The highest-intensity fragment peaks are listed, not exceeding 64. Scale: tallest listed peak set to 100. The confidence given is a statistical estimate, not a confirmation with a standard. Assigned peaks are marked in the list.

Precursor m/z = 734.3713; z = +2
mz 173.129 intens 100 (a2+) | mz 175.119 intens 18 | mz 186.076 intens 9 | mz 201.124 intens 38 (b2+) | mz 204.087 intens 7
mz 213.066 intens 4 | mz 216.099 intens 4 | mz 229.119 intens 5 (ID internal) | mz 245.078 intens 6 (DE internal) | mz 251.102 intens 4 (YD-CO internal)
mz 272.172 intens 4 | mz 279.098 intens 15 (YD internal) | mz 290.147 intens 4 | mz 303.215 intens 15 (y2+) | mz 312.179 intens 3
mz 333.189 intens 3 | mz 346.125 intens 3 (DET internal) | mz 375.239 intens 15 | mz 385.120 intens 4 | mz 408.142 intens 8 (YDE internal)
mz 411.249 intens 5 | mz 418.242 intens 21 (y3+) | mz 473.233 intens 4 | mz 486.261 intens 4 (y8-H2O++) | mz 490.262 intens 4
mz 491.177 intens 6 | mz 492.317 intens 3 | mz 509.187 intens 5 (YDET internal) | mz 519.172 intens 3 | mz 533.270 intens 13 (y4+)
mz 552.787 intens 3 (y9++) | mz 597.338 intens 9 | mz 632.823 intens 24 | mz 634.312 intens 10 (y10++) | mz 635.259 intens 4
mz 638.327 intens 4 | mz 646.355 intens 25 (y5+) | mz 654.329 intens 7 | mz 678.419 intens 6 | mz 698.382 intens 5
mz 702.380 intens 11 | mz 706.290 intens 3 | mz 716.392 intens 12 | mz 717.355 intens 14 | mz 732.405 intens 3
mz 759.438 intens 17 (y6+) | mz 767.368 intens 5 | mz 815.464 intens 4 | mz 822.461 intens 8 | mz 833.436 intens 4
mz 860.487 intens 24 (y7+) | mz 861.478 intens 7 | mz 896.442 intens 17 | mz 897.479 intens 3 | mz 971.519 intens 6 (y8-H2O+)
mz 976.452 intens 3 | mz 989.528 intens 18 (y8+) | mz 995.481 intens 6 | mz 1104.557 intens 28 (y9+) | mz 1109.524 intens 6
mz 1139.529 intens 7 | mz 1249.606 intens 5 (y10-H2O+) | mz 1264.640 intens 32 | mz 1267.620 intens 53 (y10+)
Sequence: TVYDETIIDDRK (high)
Modifications: none
Calculated monoisotopic mass: 1466.7253 Da
Precursor error: +1.9 ppm
Share of listed intensity explained: 58%
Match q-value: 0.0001
Residues the ladder does not order: T1-V2, R11-K12

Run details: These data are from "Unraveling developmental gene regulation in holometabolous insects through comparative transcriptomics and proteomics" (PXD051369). Species sampled: Bombyx mori. Experimental condition: material: whole animal; time: pupa, day 3 post-pupation; stage: pupa. The sample was digested using trypsin. MS/MS on Orbitrap Exploris 480, fragmentation by HCD.